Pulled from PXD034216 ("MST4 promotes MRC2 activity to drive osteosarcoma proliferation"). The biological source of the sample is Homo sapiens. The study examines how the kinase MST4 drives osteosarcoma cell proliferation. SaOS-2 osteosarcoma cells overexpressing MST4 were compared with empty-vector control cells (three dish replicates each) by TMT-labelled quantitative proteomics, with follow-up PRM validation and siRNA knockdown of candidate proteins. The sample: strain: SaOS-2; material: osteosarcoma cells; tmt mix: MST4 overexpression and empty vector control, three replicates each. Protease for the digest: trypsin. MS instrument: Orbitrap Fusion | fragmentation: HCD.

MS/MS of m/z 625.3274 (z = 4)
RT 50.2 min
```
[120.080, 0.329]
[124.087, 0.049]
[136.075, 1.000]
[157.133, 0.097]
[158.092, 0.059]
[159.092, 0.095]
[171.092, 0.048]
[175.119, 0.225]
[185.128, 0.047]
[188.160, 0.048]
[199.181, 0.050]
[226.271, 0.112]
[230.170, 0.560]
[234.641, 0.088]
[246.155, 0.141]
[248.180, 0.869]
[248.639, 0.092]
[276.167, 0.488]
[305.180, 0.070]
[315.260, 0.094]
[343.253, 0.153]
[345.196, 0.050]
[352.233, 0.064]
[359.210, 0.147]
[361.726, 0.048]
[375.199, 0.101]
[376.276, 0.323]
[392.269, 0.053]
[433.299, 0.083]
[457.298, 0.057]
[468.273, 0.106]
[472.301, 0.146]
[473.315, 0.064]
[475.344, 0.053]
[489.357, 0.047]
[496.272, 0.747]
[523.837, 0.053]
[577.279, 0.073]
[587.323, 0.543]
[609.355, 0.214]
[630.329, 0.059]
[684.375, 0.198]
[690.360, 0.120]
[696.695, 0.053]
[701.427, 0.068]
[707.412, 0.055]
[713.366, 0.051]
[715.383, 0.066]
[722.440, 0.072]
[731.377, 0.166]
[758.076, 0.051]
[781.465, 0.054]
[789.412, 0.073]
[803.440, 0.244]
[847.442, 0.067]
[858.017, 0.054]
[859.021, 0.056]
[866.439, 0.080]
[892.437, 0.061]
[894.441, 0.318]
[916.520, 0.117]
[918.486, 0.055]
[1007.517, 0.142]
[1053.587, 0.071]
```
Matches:
* (tmt)-EHILATGSYDEHILLWDTR (confidence 0.99)
Modifications: a TMT 6/10/11-plex tag on the N-terminus
Explained intensity: 45%
Backbone bonds with an ion: 11 of 18
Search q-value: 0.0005
From protein: Diphthine methyltransferase (DPH7, Q9BTV6)
Observed mass: 2497.280 Da
Peak identities: 175.119: y1+ +R, 276.167: y2+ +T, 577.279: y4+ +WD, 690.360: y5+ +L, 803.440: y6+ +L, 916.520: y7+ +I, 1053.587: y8+ +H, 359.210: b1+ +(tmt)-E, 496.272: b2+ +H, 248.639: b2++, 609.355: b3+ +I, 305.180: b3++, 722.440: b4+ +L, 361.726: b4++, 158.092: y1-NH3+, 468.273: a2+, 136.075: immonium Y, 159.092: immonium W, 230.170: whole tag